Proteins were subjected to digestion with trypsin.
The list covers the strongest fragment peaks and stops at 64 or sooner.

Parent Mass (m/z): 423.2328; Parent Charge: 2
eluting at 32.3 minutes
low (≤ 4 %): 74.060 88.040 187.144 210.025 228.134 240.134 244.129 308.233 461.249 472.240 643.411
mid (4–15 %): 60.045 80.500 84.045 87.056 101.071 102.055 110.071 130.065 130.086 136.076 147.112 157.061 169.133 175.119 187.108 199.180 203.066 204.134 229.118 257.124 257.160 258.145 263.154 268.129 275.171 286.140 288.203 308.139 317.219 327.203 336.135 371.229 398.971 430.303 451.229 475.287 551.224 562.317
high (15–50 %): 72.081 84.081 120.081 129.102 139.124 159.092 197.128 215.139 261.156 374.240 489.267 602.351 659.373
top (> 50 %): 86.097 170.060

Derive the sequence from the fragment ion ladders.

The neutral mass of the precursor (m/z 423.2328, 2+) is 844.451 Da.

Starting from water plus a proton (19.018), the y series reads from the C-terminus:
y1 147.112: +128.094 = K
y2 261.156: +114.044 = N
y3 374.240: +113.084 = L/I
y4 475.287: +101.047 = T
y5 562.317: +87.030 = S
y6 659.373: +97.056 = P
Between the last y ion and the whole peptide (MH+): 186.09 = W

The spectrum matches WPSTINK, whose calculated mass is 844.444 Da. Telling L from I takes more than these masses.

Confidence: probable, 90%
Peak labels: 147.112 (y1) | 261.156 (y2) | 374.240 (y3) | 475.287 (y4) | 562.317 (y5) | 659.373 (y6) | 129.102 (y1-H2O) | 130.086 (y1-NH3) | 244.129 (y2-NH3) | 268.129 (internal PST-H2O) | 286.140 (internal PST) | 60.045 (immonium S) | 74.060 (immonium T) | 84.081 (immonium K-NH3) | 86.097 (immonium L/I) | 87.056 (immonium N) | 159.092 (immonium W)